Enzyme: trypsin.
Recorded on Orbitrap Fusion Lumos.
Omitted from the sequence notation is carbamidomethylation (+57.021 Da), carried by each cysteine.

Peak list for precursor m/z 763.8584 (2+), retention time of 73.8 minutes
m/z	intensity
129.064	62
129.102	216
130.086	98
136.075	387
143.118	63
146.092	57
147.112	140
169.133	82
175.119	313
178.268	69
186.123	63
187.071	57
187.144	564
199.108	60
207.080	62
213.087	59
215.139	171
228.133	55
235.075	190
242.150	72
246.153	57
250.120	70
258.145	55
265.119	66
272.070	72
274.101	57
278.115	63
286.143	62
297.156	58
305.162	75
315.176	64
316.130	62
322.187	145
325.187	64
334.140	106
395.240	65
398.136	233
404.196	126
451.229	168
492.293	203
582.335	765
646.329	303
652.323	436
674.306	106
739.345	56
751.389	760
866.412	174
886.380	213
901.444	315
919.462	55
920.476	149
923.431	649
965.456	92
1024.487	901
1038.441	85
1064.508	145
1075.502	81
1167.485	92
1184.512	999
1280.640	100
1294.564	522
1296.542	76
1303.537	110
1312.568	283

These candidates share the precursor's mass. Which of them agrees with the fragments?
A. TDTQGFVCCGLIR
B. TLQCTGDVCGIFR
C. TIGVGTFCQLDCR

Which one? B, TLQCTGDVCGIFR. b and y ions matched: 2 for A, 11 for B and 3 for C.

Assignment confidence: 0.99
Fragment annotation: 175.119 [y1], 187.144 [a2], 215.139 [b2], 242.150 [internal LQ], 274.101 [internal TGD], 305.162 [y2-17], 322.187 [y2], 325.187 [b3-18], 492.293 [y4], 652.323 [y5], 751.389 [y6], 866.412 [y7], 923.431 [y8], 1024.487 [y9], 1167.485 [y10-17], 1184.512 [y10], 1294.564 [y11-18], 1312.568 [y11]